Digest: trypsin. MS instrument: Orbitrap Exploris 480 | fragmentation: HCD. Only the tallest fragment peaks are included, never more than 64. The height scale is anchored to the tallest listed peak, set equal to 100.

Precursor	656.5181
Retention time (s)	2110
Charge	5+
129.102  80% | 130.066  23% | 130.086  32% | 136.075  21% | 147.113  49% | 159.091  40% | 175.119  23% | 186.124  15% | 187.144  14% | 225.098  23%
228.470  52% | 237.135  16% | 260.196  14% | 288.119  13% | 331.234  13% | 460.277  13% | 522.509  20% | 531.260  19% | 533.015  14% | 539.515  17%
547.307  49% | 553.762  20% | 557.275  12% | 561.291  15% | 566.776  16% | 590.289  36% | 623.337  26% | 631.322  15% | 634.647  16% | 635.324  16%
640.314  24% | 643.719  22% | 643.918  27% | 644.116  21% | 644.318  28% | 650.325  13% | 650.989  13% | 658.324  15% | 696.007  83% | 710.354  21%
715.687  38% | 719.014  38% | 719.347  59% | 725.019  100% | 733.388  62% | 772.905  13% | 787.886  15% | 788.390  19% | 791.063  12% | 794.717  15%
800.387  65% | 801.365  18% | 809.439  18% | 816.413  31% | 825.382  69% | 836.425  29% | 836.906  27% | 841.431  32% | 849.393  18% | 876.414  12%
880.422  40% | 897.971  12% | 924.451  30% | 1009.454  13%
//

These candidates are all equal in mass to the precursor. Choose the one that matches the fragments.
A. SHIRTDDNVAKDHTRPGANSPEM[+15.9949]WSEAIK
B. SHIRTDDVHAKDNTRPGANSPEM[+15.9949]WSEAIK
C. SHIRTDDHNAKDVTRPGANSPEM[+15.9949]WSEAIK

B. Matched b and y fragment ions: 16 for A, 19 for B and 16 for C.

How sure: firm
Fragment annotation:
ion	m/z
y1-H2O	129.10
y1-NH3	130.09
y1	147.11
Imm-W	159.09
b2	225.10
internal VH	237.14
y2	260.20
internal SEA	288.12
y3	331.23
y4	460.28
b9²⁺	531.26
y5	547.31
y9²⁺	553.76
b10²⁺	566.78
precursor-CH4SO⁵⁺	643.72
precursor-CH4SO⁵⁺ 13C	643.92
precursor-CH4SO⁵⁺ 13C2	644.12
precursor-CH4SO⁵⁺ 13C3	644.32
b19³⁺	696.01
b6	710.35
b20³⁺	725.02
y6	733.39
b22³⁺	800.39
b7	825.38
b23³⁺	849.39
y7	880.42
b8	924.45
y8	1009.45